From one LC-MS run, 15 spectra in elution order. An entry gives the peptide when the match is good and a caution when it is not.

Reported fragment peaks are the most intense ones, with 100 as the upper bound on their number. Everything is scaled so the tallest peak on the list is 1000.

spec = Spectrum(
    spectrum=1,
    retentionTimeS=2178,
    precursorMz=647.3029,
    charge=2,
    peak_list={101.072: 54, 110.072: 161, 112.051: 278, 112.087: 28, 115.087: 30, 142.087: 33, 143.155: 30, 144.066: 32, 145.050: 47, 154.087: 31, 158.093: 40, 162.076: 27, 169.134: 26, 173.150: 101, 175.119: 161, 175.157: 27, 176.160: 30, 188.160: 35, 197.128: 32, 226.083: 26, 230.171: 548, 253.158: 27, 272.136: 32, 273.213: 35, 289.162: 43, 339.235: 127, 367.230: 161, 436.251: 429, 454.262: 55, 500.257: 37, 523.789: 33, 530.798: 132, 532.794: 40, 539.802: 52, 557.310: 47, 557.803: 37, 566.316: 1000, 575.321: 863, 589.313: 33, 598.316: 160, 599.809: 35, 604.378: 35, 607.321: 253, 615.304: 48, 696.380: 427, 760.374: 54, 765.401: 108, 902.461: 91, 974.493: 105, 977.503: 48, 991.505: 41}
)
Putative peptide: (+229.16)-HS(+79.97)PVQM(+15.99)NR
Estimated confidence: near certain, 98%
Bond coverage: 4 of 7 | Observed mass: 1292.591 Da
Ion assignments: 101.07 immonium Q | 110.07 immonium H | 112.09 immonium R-NH3 | 158.09 y1-NH3 | 175.12 y1 | 230.17 cleaved tag | 272.14 y2-NH3 | 289.16 y2 | 339.24 a1 | 367.23 b1 | 436.25 b2-H3PO4 | 500.26 y4-CH4SO | 598.32 p-H3PO4 2+ | 615.30 p-CH4SO 2+ | 696.38 y6-CH4SO | 760.37 y6

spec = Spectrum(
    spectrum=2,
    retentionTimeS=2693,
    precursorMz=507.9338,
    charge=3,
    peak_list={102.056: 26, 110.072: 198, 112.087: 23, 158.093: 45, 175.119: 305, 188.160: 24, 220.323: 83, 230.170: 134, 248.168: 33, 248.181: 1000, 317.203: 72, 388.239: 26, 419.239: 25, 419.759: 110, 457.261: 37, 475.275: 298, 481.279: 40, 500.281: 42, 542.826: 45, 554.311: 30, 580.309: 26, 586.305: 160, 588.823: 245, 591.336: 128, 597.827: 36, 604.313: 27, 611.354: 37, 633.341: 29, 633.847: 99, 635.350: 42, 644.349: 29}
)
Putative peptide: (+229.16)-SASPQRS(+79.97)ARPR
Estimated confidence: likely, 75%
Not ruled out: (+229.16)-SAS(+79.97)PQRSARPR [long shot, 10%]
Same sequence; the site is what is uncertain.
Observed mass: 1520.780 Da
Ion assignments for the leading candidate: 112.09 immonium R-NH3 | 158.09 y1-NH3 | 175.12 y1 | 230.17 cleaved tag | 317.20 b1 | 388.24 b2 | 457.26 b3-H2O | 475.28 b3 | 554.31 b4-H2O

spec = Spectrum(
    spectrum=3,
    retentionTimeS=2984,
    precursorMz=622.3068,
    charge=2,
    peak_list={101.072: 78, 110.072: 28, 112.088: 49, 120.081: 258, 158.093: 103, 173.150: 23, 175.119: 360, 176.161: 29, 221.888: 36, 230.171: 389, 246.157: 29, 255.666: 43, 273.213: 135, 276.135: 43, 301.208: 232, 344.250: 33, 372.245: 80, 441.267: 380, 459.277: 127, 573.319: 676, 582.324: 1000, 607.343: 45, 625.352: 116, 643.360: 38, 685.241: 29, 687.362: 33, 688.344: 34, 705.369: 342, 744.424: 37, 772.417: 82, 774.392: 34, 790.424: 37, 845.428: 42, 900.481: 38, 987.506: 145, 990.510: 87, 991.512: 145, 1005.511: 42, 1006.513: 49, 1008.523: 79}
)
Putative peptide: (+229.16)-AAS(+79.97)PSFQAR
Estimated confidence: near certain, 98%
Bond coverage: 5 of 8 | Observed mass: 1242.599 Da
Ion assignments: 101.07 immonium Q | 112.09 immonium R-NH3 | 120.08 immonium F | 158.09 y1-NH3 | 175.12 y1 | 230.17 cleaved tag | 246.16 y2 | 273.21 a1 | 276.14 FQ internal | 301.21 b1 | 344.25 a2 | 372.25 b2 | 441.27 b3-H3PO4 | 573.32 p-H3PO4 2+ | 625.35 b5-H3PO4 | 687.36 y6-H2O | 688.34 y6-NH3 | 705.37 y6 | 772.42 b6-H3PO4 | 774.39 y7-H3PO4 | 845.43 y8-H3PO4 | 900.48 b7-H3PO4

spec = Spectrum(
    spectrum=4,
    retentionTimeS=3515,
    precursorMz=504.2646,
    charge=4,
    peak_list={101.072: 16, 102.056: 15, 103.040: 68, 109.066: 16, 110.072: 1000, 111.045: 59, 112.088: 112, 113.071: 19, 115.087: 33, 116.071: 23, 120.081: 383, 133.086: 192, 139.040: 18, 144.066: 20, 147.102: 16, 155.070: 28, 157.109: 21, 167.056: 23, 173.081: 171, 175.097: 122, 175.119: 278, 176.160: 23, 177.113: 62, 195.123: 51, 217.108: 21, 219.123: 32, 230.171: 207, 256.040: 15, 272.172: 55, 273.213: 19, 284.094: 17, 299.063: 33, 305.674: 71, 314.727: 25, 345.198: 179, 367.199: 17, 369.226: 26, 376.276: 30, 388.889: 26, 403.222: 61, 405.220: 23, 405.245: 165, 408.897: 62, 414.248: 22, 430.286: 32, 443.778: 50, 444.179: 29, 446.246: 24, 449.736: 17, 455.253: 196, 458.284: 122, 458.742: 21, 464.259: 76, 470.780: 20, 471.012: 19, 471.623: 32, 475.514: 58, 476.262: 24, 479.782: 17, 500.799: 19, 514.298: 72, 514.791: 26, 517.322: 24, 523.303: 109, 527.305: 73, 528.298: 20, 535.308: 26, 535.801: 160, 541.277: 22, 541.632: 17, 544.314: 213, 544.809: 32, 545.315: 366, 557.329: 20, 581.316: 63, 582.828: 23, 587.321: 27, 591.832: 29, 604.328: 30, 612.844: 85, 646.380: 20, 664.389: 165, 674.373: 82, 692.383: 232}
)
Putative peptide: (+229.16)-DLSFHSNS(+79.97)EK(+229.16)RR
Estimated confidence: very likely, 95%
Bond coverage: 6 of 11 | Observed mass: 2013.029 Da
Ion assignments: 102.06 immonium E | 110.07 immonium H | 112.09 immonium R-NH3 | 120.08 immonium F | 157.11 y1-H2O | 175.12 y1 | 230.17 cleaved tag | 345.20 b1 | 430.29 a2 | 443.78 y5-H3PO4 2+ | 449.74 b6-H2O 2+ | 458.28 b2 | 458.74 b6 2+ | 500.80 y6-H3PO4 2+ | 517.32 a3 | 527.31 b3-H2O | 541.28 y6-NH3 2+ | 544.31 y7-H3PO4 2+ | 545.32 b3 | 612.84 y8-H3PO4 2+ | 664.39 a4 | 674.37 b4-H2O | 692.38 b4

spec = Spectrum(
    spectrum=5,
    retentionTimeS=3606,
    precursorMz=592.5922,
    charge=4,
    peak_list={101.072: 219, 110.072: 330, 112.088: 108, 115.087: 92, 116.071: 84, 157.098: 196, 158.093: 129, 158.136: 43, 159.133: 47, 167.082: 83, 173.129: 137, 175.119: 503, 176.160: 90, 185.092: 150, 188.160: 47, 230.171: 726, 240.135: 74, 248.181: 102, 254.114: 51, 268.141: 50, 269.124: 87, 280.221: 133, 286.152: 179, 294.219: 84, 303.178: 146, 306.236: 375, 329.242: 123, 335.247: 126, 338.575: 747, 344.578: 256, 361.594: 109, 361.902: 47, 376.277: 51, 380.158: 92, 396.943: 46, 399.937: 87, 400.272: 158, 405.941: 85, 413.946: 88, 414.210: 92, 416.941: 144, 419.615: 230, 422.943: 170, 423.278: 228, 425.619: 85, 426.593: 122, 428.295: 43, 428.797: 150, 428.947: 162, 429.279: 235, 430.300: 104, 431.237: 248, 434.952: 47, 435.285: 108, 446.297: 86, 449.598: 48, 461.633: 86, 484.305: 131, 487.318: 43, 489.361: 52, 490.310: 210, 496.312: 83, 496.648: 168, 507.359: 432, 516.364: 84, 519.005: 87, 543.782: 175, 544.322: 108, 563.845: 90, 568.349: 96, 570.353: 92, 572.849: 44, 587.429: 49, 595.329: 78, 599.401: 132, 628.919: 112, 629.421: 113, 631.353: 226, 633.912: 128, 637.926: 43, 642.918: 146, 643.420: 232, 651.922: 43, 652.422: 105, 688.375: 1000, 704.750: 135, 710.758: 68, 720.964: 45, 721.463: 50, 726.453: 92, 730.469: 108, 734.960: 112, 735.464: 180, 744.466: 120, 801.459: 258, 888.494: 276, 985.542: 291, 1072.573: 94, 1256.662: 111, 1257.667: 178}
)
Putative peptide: (+229.16)-K(+229.16)K(+229.16)S(+79.97)PSSPSLGSLQQR
Estimated confidence: very likely, 95%
Bond coverage: 12 of 14 | Observed mass: 2366.340 Da
Ion assignments: 101.07 immonium Q | 112.09 immonium R-NH3 | 158.09 y1-NH3 | 175.12 y1 | 230.17 cleaved tag | 286.15 y2-NH3 | 294.22 b1 2+ | 303.18 y2 | 414.21 y3-NH3 | 431.24 y3 | 507.36 b3-H3PO4 2+ | 544.32 y4 | 587.43 b1 | 599.40 b5-H3PO4 2+ | 631.35 y5 | 642.92 b6-H3PO4 2+ | 688.38 y6 | 734.96 b8-H3PO4 2+ | 735.46 b8-H3PO4 2+ 13C | 801.46 y7 | 888.49 y8 | 985.54 y9 | 1072.57 y10 | 1256.66 y12

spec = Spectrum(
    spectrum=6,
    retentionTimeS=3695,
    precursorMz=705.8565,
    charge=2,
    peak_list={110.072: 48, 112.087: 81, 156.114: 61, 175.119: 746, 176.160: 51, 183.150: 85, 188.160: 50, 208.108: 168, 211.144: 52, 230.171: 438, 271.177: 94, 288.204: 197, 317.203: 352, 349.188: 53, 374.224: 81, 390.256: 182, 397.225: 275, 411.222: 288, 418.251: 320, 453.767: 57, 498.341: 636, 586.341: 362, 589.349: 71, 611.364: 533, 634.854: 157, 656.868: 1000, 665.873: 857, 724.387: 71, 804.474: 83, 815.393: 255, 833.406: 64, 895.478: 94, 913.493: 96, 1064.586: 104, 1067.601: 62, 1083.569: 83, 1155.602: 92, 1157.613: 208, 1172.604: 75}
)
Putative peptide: (+229.16)-STPAC(+57.02)S(+79.97)PILR
Estimated confidence: near certain, 99%
Bond coverage: 6 of 9 | Observed mass: 1409.698 Da
Ion assignments: 112.09 immonium R-NH3 | 175.12 y1 | 183.15 PI-CO internal | 211.14 PI internal | 230.17 cleaved tag | 271.18 y2-NH3 | 288.20 y2 | 317.20 b1 | 390.26 a2 | 418.25 b2 | 498.34 y4 | 586.34 b4 | 656.87 p-H3PO4 2+ | 815.39 b6-H3PO4 | 895.48 y8-H3PO4

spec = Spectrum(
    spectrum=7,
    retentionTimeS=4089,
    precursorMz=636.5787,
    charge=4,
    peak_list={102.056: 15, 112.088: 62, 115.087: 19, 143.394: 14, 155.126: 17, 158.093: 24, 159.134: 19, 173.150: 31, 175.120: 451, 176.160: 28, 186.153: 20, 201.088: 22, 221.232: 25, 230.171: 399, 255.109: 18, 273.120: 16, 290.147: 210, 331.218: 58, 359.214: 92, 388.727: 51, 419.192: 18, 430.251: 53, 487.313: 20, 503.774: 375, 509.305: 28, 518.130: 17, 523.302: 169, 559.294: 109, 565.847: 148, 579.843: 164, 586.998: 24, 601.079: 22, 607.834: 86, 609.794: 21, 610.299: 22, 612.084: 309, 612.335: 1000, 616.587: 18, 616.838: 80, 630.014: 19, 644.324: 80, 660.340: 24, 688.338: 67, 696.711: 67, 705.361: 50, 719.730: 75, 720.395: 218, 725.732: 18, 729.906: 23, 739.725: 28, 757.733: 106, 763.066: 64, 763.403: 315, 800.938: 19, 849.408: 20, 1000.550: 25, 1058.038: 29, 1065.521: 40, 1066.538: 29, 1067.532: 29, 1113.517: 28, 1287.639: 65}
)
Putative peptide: (+229.16)-EAEEK(+229.16)LPS(+79.97)DTEK(+229.16)EDR
Estimated confidence: near certain, 99%
Bond coverage: 11 of 14 | Observed mass: 2542.286 Da
Ion assignments: 102.06 immonium E | 112.09 immonium R-NH3 | 158.09 y1-NH3 | 175.12 y1 | 201.09 AE internal | 230.17 cleaved tag | 273.12 y2-NH3 | 290.15 y2 | 331.22 a1 | 359.21 b1 | 388.73 y4 2+ | 419.19 y3 | 430.25 b2 | 487.31 EK(+229.16) internal | 503.77 y6 2+ | 523.30 b5 2+ | 559.29 b3 | 579.84 b6 2+ | 612.08 p-H3PO4 4+ | 644.32 y9-H3PO4 2+ | 660.34 a4 | 688.34 b4 | 705.36 y13 3+ | 720.40 b9-H3PO4 2+ | 1287.64 y9-H3PO4

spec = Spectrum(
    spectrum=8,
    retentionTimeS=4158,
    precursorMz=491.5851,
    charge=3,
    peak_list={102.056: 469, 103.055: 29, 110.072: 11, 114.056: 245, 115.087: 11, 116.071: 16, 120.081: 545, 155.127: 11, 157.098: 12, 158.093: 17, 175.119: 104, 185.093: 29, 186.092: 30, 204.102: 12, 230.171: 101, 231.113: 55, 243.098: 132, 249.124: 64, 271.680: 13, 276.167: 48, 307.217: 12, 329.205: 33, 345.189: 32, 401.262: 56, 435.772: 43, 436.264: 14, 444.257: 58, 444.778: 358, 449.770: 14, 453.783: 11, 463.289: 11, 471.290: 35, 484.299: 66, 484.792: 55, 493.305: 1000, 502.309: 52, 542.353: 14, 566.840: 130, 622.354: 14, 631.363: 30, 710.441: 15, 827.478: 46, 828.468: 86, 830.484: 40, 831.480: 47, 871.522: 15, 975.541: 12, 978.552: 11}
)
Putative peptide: (+42.01)-AEFPSK(+229.16)VS(+79.97)TR
Estimated confidence: very likely, 95%
Bond coverage: 4 of 9 | Observed mass: 1471.733 Da
Ion assignments: 102.06 immonium E | 114.06 b1 | 120.08 immonium F | 157.10 PS-CO internal | 158.09 y1-NH3 | 175.12 y1 | 185.09 PS internal | 230.17 cleaved tag | 243.10 b2 | 276.17 y2 | 345.19 y3-H3PO4 | 401.26 y5-H3PO4 2+ | 444.26 y4-H3PO4 | 444.78 y6-H3PO4 2+ | 493.31 y7-H3PO4 2+ | 542.35 PSK(+229.16) internal | 566.84 y8-H3PO4 2+ | 631.36 y9-H3PO4 2+

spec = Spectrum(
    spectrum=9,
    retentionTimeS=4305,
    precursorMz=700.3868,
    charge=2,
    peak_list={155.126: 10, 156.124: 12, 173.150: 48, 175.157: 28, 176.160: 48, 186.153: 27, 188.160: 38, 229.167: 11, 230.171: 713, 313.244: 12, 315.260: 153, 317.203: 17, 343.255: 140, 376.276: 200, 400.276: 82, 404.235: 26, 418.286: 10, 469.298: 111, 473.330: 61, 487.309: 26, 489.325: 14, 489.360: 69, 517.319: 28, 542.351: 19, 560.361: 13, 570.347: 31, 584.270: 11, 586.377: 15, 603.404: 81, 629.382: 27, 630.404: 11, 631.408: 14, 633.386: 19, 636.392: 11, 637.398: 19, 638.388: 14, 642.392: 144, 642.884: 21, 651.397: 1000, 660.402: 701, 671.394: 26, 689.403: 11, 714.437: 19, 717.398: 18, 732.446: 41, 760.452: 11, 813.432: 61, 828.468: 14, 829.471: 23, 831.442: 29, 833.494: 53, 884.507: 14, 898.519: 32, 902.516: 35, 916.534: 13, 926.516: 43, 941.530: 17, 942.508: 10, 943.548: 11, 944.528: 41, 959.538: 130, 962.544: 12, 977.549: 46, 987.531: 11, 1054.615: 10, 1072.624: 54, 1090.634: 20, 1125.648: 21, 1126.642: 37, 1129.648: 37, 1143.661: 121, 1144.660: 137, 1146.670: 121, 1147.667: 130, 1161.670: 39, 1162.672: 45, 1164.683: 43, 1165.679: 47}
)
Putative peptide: (+229.16)-IGS(+79.97)TENLK(+229.16)
Estimated confidence: very likely, 85%
Not ruled out: (+229.16)-IGST(+79.97)ENLK(+229.16) [long shot, 10%]
Same sequence; the site is what is uncertain.
Bond coverage: 7 of 7 | Observed mass: 1398.759 Da
Ion assignments for the leading candidate: 230.17 cleaved tag | 315.26 a1 | 343.26 b1 | 376.28 y1 | 400.28 b2 | 469.30 b3-H3PO4 | 489.36 y2 | 570.35 b4-H3PO4 | 586.38 y3-NH3 | 603.40 y3 | 651.40 p-H3PO4 2+ | 714.44 y4-H2O | 732.45 y4 | 813.43 b6-H3PO4 | 833.49 y5 | 902.52 y6-H3PO4 | 926.52 b7-H3PO4 | 959.54 y7-H3PO4

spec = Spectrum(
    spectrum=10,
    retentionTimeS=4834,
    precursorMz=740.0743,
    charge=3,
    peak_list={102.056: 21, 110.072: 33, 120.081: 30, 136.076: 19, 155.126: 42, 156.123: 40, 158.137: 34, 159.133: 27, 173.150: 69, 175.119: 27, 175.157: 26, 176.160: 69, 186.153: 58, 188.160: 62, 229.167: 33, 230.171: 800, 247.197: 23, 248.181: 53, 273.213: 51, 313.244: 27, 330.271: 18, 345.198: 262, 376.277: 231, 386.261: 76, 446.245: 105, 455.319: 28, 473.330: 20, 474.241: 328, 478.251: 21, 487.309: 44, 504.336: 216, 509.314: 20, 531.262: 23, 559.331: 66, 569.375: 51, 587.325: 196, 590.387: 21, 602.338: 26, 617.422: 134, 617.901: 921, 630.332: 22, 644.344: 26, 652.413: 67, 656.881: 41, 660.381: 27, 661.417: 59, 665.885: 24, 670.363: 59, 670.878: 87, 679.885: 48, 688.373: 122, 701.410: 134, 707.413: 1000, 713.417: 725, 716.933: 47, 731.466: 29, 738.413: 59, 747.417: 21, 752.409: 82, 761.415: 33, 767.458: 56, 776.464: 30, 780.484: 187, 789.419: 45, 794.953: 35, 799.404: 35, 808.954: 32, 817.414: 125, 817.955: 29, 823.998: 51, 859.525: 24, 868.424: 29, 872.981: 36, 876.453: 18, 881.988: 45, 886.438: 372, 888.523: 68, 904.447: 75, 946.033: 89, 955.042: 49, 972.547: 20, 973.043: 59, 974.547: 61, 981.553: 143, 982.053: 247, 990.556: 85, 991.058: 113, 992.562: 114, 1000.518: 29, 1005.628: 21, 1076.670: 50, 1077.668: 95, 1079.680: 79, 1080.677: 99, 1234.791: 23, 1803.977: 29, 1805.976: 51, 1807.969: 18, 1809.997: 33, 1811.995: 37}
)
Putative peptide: (+229.16)-DELTES(+79.97)PK(+229.16)YIQK(+229.16)
Estimated confidence: near certain, 99%
Bond coverage: 11 of 11 | Observed mass: 2217.201 Da
Ion assignments: 102.06 immonium E | 136.08 immonium Y | 230.17 cleaved tag | 345.20 b1 | 376.28 y1 | 446.25 a2 | 455.32 PK(+229.16) internal | 474.24 b2 | 487.31 y2-NH3 | 504.34 y2 | 559.33 a3 | 569.38 y5 2+ | 587.33 b3 | 617.42 y3 | 617.90 y6 2+ | 652.41 y7-H3PO4 2+ | 660.38 a4 | 670.36 b4-H2O | 670.88 b8-H3PO4 2+ | 688.37 b4 | 707.41 p-H3PO4 3+ | 716.93 y8-H3PO4 2+ | 731.47 PK(+229.16)YI internal | 752.41 b9-H3PO4 2+ | 767.46 y9-H3PO4 2+ | 780.48 y4 | 789.42 a5 | 799.40 b5-H2O | 808.95 b10-H3PO4 2+ | 817.41 b5 | 824.00 y10-H3PO4 2+ | 859.53 PK(+229.16)YIQ internal | 872.98 y10 2+ | 886.44 b6-H3PO4 | 888.52 y11-H3PO4 2+ | 1234.79 y6

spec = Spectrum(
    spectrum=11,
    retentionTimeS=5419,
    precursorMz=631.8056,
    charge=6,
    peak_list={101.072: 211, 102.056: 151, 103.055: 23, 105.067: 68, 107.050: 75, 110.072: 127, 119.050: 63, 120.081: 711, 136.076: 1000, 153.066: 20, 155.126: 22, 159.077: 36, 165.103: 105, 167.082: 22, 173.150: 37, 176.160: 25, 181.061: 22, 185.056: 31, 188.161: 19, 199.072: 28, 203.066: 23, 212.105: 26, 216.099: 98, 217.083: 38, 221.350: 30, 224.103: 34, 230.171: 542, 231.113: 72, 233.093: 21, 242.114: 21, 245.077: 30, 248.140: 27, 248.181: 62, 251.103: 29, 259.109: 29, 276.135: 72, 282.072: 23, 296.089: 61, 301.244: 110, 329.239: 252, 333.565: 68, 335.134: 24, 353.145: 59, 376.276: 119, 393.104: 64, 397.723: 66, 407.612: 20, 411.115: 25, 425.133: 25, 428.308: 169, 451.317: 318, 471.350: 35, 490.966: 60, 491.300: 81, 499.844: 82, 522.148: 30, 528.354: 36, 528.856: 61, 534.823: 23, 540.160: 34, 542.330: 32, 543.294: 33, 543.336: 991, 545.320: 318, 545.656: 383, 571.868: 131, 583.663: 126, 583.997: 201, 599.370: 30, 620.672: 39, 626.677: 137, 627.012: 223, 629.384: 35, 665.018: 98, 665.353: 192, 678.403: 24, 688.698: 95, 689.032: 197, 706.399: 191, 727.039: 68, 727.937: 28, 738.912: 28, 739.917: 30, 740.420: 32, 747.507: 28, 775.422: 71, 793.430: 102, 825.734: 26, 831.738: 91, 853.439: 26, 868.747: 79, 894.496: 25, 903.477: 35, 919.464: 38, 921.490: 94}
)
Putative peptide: (+229.16)-VVDYSQFQES(+79.97)DDADEDYGRDSGPPAK(+229.16)K(+229.16)
Estimated confidence: toss-up, 50%
Not ruled out: (+229.16)-VVDYSQFQESDDADEDY(+79.97)GRDSGPPAK(+229.16)K(+229.16) [toss-up, 45%]
Same sequence; the site is what is uncertain.
Observed mass: 3784.790 Da
Ion assignments for the leading candidate: 101.07 immonium Q | 102.06 immonium E | 120.08 immonium F | 136.08 immonium Y | 185.06 DS-H2O internal | 203.07 DS internal | 216.10 SQ internal | 217.08 DE-CO internal | 224.10 SGP-H2O internal | 230.17 cleaved tag | 233.09 YS-H2O internal | 242.11 SGP internal | 245.08 DE internal | 248.14 QF-CO internal | 251.10 YS internal | 276.14 QF internal | 301.24 a1 | 329.24 b1 | 333.57 y5 3+ | 376.28 y1 | 428.31 b2 | 451.32 y4 2+ | 490.97 y10 3+ | 491.30 y10 3+ 13C | 499.84 y5 2+ | 528.35 y6 2+ | 543.34 b3 | 545.32 y11 3+ | 545.66 y11 3+ 13C | 571.87 y7 2+ | 583.66 y12 3+ | 584.00 y12 3+ 13C | 626.68 y13 3+ | 627.01 y13 3+ 13C | 629.38 y8 2+ | 665.02 y14 3+ | 665.35 y14 3+ 13C | 678.40 a4 | 688.70 y15 3+ | 689.03 y15 3+ 13C | 706.40 b4 | 727.04 y16 3+ | 775.42 b5-H2O | 793.43 b5 | 903.48 b6-H2O | 921.49 b6

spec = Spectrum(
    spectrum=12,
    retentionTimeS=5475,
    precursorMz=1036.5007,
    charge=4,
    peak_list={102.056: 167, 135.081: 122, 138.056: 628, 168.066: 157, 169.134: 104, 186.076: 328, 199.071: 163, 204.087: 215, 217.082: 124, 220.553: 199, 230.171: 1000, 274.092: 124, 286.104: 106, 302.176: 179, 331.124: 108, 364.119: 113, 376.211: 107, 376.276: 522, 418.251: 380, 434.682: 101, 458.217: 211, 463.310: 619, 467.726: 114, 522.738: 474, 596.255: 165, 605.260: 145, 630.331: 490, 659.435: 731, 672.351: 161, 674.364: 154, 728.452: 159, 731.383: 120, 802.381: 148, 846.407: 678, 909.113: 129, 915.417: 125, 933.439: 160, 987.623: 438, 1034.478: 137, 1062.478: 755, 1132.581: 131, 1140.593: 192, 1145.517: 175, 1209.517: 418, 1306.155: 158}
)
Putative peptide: (+229.16)-TSPDTDSEM(+15.99)LIDQSPSDDK(+229.16)GHTEENLS(+79.97)PVSK(+229.16)
Estimated confidence: very likely, 85%
Bond coverage: 10 of 30 | Observed mass: 4141.974 Da
Ion assignments: 102.06 immonium E | 199.07 DT-H2O internal | 217.08 DT internal | 230.17 cleaved tag | 331.12 DQS internal | 364.12 SEM(+15.99) internal | 376.28 y1 | 418.25 b2 | 463.31 y2 | 630.33 b4 | 659.44 y4 | 728.45 y5-H3PO4 | 731.38 b5 | 846.41 b6 | 933.44 b7 | 1062.48 b8 | 1140.59 y17-H3PO4 2+ | 1145.52 b9-CH4SO | 1209.52 b9

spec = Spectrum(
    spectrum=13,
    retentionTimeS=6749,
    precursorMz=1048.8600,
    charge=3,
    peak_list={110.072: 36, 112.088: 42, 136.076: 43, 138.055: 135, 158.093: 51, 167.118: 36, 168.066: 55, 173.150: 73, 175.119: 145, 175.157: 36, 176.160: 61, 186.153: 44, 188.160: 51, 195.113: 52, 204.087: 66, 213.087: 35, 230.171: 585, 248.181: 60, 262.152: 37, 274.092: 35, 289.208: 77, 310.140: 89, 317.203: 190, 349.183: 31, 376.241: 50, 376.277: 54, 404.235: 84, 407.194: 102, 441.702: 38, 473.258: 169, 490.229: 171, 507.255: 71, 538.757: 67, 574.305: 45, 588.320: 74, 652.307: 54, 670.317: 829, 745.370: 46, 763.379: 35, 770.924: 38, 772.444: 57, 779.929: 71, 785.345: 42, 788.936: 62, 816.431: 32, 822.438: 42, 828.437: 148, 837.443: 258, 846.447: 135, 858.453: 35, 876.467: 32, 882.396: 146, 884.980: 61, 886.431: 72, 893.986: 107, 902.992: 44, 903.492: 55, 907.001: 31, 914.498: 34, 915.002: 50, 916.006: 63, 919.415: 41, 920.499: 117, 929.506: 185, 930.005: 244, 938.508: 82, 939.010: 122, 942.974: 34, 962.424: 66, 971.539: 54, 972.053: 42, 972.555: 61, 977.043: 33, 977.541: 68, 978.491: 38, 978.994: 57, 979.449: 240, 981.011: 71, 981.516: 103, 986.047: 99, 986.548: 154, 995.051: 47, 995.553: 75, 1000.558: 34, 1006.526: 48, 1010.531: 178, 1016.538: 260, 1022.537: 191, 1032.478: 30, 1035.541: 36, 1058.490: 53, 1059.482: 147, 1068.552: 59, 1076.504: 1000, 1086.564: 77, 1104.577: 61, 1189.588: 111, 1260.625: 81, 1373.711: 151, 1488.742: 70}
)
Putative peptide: (+229.16)-SSS(+79.97)TGNLLDK(+229.16)DDLALPPPDYGTSSR
Estimated confidence: likely, 75%
Not ruled out: (+229.16)-SSST(+79.97)GNLLDK(+229.16)DDLALPPPDYGTSSR [long shot, 25%]
Same sequence; the site is what is uncertain.
Observed mass: 3143.558 Da
Ion assignments for the leading candidate: 112.09 immonium R-NH3 | 136.08 immonium Y | 158.09 y1-NH3 | 167.12 PP-CO internal | 175.12 y1 | 195.11 PP internal | 213.09 PD internal | 230.17 cleaved tag | 262.15 y2 | 289.21 a1 | 310.14 PPD internal | 317.20 b1 | 349.18 y3 | 376.24 a2 | 404.24 b2 | 407.19 PPPD internal | 441.70 y8 2+ | 473.26 b3-H3PO4 | 490.23 y9 2+ | 507.26 y5 | 538.76 y10 2+ | 574.31 b4-H3PO4 | 588.32 DK(+229.16)D internal | 652.31 y6-H2O | 670.32 y6 | 745.37 b6-H3PO4 | 779.93 b11-H3PO4 2+ | 785.35 y7 | 837.44 b12-H3PO4 2+ | 858.45 b7-H3PO4 | 882.40 y8 | 886.43 b12 2+ | 893.99 b13-H3PO4 2+ | 929.51 b14-H3PO4 2+ | 930.01 b14-H3PO4 2+ 13C | 942.97 b13 2+ | 962.42 y9-NH3 | 971.54 b8-H3PO4 | 978.49 b14 2+ | 978.99 b14 2+ 13C | 979.45 y9 | 981.01 y16 2+ | 981.52 y16 2+ 13C | 986.05 b15-H3PO4 2+ | 986.55 b15-H3PO4 2+ 13C | 1058.49 y10-H2O | 1059.48 y10-NH3 | 1076.50 y10 | 1086.56 b9-H3PO4 | 1189.59 y11 | 1260.63 y12 | 1373.71 y13 | 1488.74 y14

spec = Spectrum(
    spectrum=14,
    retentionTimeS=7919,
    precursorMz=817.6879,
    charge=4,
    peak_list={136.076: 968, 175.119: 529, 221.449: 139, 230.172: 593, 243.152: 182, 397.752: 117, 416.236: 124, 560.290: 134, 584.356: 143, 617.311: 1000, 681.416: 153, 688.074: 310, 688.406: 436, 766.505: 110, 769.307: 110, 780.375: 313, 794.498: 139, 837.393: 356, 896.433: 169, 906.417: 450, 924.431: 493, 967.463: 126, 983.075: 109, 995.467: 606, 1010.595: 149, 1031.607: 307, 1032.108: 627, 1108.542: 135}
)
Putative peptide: (+229.16)-ADGSGYGSALPPEK(+229.16)LPYLVELS(+79.97)PGRR
Estimated confidence: very likely, 90%
Bond coverage: 10 of 25 | Observed mass: 3266.722 Da
Ion assignments: 136.08 immonium Y | 175.12 y1 | 230.17 cleaved tag | 243.15 y4 2+ | 416.24 b2 | 560.29 b4 | 617.31 b5 | 681.42 PPEK(+229.16) internal | 780.38 b6 | 794.50 PPEK(+229.16)L internal | 837.39 b7 | 896.43 a8 | 906.42 b8-H2O | 924.43 b8 | 983.08 y15-H3PO4 2+ | 995.47 b9 | 1031.61 y16-H3PO4 2+ | 1032.11 y16-H3PO4 2+ 13C | 1108.54 b10

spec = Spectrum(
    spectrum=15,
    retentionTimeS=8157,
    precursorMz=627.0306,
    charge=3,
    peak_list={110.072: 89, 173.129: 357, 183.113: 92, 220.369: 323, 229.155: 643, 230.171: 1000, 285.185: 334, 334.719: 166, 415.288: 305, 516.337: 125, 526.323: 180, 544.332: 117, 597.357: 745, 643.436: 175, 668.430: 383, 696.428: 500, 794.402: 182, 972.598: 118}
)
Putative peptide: (+229.16)-LGGS(+79.97)AVISLEGK(+229.16)PL
Estimated confidence: very likely, 90%
Bond coverage: 4 of 13 | Observed mass: 1878.070 Da
Ion assignments: 229.16 y2 | 230.17 cleaved tag | 415.29 GK(+229.16) internal | 526.32 b4-H3PO4 | 544.33 EGK(+229.16) internal | 597.36 b5-H3PO4 | 643.44 y4 | 696.43 b6-H3PO4 | 794.40 b6 | 972.60 y7

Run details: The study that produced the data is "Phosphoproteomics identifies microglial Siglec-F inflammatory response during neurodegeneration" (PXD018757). Sample source (organism): Mus musculus. Phosphoproteomics of mouse models of neurodegeneration (CK-p25, 5XFAD, Tau P301S) in hippocampus and cortex, compared with wild-type or control mice. TMT-multiplexed peptides were enriched for phosphotyrosine, MAPK/CDK substrate motifs or global phosphopeptides. Experimental condition: method: TMT labelled, phosphopeptide enrichment, LC-MS/MS. Protease: trypsin. Method used for fragmentation: HCD.